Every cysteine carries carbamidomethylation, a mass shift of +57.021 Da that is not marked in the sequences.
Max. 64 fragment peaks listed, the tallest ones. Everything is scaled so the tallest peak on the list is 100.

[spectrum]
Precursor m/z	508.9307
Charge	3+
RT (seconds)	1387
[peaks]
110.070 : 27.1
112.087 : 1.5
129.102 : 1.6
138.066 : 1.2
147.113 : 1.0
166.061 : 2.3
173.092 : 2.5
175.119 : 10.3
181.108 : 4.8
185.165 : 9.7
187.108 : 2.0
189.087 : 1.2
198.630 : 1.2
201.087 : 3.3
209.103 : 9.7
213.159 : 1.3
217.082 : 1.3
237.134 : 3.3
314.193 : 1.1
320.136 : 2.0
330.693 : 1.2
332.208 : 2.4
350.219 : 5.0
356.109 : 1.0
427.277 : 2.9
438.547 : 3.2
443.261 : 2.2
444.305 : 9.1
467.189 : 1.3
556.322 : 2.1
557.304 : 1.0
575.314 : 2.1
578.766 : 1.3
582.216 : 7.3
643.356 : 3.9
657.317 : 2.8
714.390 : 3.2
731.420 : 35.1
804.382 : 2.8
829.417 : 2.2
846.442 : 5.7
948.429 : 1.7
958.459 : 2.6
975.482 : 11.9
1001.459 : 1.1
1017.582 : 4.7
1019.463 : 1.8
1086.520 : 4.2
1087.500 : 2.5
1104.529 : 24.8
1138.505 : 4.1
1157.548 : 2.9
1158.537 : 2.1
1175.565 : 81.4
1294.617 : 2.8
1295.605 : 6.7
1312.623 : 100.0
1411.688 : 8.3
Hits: {"IVHAEEDASEIRR": "almost certain"}
Elemental formula: C63H105N21O23; Calculated monoisotopic mass: 1523.7692 Da; Precursor error: +0.7 ppm; Explained intensity: 89%; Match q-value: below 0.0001; Observed mass: 1523.770 Da
Fragment annotation: 110.070 imm. H, 112.087 imm. R-NH3, 173.092 int AE-CO, 175.119 y1+, 181.108 int HA-CO, 185.165 a2+, 189.087 int SE-CO, 201.087 int AE, 209.103 int HA, 213.159 b2+, 217.082 int SE, 237.134 int VH, 314.193 y2-NH3+, 330.693 y5++, 332.208 b3-H2O+, 350.219 b3+, 427.277 y3-NH3+, 444.305 y3+, 467.189 int HAEE, 556.322 y4-NH3+, 643.356 y5-NH3+, 714.390 y6-NH3+, 731.420 y6+, 829.417 y7-NH3+, 846.442 y7+, 958.459 y8-NH3+, 975.482 y8+, 1086.520 y9-H2O+, 1087.500 y9-NH3+, 1104.529 y9+, 1157.548 y10-H2O+, 1158.537 y10-NH3+, 1175.565 y10+, 1294.617 y11-H2O+, 1295.605 y11-NH3+, 1312.623 y11+, 1411.688 y12+

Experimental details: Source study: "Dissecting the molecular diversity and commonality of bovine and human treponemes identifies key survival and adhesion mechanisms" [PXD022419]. Sample conditions: organism: Treponema phagedenis; material: cell pellet. Proteolysis was carried out with trypsin. What were the spectra measured on? Q Exactive.